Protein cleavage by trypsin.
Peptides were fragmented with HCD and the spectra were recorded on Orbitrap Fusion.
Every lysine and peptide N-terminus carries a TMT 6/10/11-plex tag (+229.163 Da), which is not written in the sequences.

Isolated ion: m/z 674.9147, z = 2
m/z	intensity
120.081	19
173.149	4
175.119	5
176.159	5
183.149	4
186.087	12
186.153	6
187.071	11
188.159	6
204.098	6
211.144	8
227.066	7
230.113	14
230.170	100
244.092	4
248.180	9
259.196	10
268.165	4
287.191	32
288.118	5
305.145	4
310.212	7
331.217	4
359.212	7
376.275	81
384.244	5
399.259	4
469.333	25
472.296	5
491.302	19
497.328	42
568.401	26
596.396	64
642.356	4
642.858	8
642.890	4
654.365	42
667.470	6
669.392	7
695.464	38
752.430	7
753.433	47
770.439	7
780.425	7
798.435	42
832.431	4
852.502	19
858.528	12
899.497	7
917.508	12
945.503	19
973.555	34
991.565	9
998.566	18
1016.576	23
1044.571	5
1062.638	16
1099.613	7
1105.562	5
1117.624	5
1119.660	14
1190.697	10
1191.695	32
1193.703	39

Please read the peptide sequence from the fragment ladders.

The precursor ion (m/z 674.9147, charge 2+) has a neutral mass of 1347.815 Da.

y series, C-terminal end first, starting from the mass of water plus a proton (19.018):
y1 376.275: +357.257 = K(+229.16)
y2 491.302: +115.027 = D
y3 654.365: +163.063 = Y
y4 753.433: +99.068 = V
y5 852.502: +99.069 = V
y7 1062.638: +210.136 = a gap consistent with L/I + P
Intact peptide (MH+) less the final y ion: 286.18 = G with the terminal +229.16

Starting from a proton (1.007), the b series reads from the N-terminus:
b1 287.191: +286.184 = G with the terminal +229.16
b2 384.244: +97.053 = P
b3 497.328: +113.084 = L/I
b4 596.396: +99.068 = V
b5 695.464: +99.068 = V
b6 858.528: +163.064 = Y
b7 973.555: +115.027 = D
Delta (MH+ - H2O - last b): 357.26 = K(+229.16)

It matches GPLVVYDK, which is 1347.817 Da by calculation. The steps do not tell L from I, so the letters chosen there are not shown by the ladders.

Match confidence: 99%
Peaks accounted for: 183.149 PL-CO internal, 211.144 PL internal, 230.170 whole tag, 259.196 a1+, 287.191 b1+, 310.212 PLV internal, 376.275 y1+, 384.244 b2+, 469.333 a3+, 491.302 y2+, 497.328 b3+, 568.401 a4+, 596.396 b4+, 654.365 y3+, 667.470 a5+, 695.464 b5+, 753.433 y4+, 852.502 y5+, 858.528 b6+, 973.555 b7+, 1062.638 y7+